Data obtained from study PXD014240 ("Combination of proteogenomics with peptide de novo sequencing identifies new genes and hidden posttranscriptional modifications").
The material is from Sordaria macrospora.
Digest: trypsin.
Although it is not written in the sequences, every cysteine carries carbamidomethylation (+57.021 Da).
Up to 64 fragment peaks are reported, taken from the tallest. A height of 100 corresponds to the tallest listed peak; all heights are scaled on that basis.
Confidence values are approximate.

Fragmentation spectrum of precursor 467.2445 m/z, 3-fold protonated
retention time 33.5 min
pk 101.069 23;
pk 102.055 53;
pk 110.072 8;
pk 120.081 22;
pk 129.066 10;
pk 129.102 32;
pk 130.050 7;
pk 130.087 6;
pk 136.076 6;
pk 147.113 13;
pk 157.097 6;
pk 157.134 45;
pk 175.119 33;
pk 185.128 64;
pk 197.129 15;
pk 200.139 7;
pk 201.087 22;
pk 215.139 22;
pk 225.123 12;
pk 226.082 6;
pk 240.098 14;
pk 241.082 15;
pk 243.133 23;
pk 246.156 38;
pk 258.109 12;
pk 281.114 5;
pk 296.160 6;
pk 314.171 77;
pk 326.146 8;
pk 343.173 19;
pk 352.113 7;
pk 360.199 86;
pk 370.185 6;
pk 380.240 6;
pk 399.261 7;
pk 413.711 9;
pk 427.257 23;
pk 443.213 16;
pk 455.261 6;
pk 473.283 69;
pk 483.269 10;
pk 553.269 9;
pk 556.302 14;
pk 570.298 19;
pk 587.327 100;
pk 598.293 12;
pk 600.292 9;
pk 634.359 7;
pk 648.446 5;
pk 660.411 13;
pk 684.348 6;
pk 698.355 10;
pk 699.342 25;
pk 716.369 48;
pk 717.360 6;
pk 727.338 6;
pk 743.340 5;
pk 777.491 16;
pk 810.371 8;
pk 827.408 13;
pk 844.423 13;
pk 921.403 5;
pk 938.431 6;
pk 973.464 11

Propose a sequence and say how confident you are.
LAELEQENLNAR
How sure: 99%

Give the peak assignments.
102.06: immonium E | 157.13: a2 | 175.12: y1 | 185.13: b2 | 201.09: internal AE | 215.14: internal EL-CO | 225.12: internal EL-H2O | 240.10: internal EQ-H2O | 243.13: internal EL | 246.16: y2 | 258.11: internal EQ | 296.16: b3-H2O | 314.17: b3 | 343.17: y3-NH3 | 360.20: y3 | 399.26: a4 | 413.71: y7-H2O^2 | 427.26: b4 | 443.21: internal AELE | 473.28: y4 | 556.30: b5 | 570.30: y5-NH3 | 587.33: y5 | 698.36: y6-H2O | 699.34: y6-NH3 | 716.37: y6 | 827.41: y7-NH3 | 844.42: y7 | 973.46: y8

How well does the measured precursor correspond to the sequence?
The expected m/z is 467.2440, making the error +1.0 ppm.

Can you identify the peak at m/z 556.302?
You are looking at b5 at m/z 556.302, which corresponds to the first 5 residues (LAELE), charge 1+.

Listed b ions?
b2, b3, b4 and b5.

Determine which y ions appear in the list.
y1, y2, y3, y4, y5, y6, y7 and y8.